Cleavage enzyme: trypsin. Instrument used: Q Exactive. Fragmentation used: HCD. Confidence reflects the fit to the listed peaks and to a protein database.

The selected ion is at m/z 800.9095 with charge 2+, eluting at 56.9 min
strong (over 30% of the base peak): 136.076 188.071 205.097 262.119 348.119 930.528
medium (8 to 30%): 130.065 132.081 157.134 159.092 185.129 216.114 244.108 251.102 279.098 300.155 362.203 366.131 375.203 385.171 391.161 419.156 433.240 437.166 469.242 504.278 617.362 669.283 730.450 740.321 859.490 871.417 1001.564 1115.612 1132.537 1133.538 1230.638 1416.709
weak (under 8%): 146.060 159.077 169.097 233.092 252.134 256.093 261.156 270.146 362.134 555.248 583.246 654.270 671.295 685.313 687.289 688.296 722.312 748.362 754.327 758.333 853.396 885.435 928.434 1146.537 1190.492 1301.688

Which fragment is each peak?
y2 261.156
y3 362.203
y4 433.240
y5 504.278
y6 617.362
y7 730.450
y8 859.490
y9 930.528
y10 1001.564
y11 1115.612
y12 1230.638
y14 1416.709
b2 185.129
b3 300.155
b7 671.295
b7-NH3 654.270
a2 157.134

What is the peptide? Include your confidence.
ALDADNAAELIAATNK
Reliability: 99%
Other contenders: none in contention